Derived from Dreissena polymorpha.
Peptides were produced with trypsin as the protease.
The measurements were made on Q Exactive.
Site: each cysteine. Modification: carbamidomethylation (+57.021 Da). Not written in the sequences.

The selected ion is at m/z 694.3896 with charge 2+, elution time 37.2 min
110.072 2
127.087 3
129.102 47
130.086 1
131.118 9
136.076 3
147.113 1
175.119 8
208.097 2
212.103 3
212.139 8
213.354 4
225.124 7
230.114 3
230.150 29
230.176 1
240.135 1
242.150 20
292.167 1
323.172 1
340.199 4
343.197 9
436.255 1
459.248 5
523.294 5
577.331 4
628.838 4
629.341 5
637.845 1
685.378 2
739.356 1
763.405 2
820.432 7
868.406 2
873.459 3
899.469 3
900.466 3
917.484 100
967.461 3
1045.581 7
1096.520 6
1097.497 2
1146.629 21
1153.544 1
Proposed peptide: IQTKPGWSTTLR
Confidence: very strong
Elemental formula: C62H102N18O18; Mass error: +1.9 ppm; Share of listed intensity explained: 72%; Cleavages seen: 8 of 11; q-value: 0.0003
Marked peaks: 175.119 -> y1, 212.103 -> int(QT-18), 212.139 -> int(TK-18), 225.124 -> b2-17, 230.114 -> int(QT), 230.150 -> int(TK), 242.150 -> b2, 343.197 -> b3, 459.248 -> y8^2+, 523.294 -> y9^2+, 577.331 -> y5, 628.838 -> y11-18^2+, 629.341 -> y11-18^2+ iso1, 637.845 -> y11^2+, 685.378 -> prec-18^2+, 763.405 -> y6, 820.432 -> y7, 899.469 -> y8-18, 900.466 -> y8-17, 917.484 -> y8, 1045.581 -> y9, 1146.629 -> y10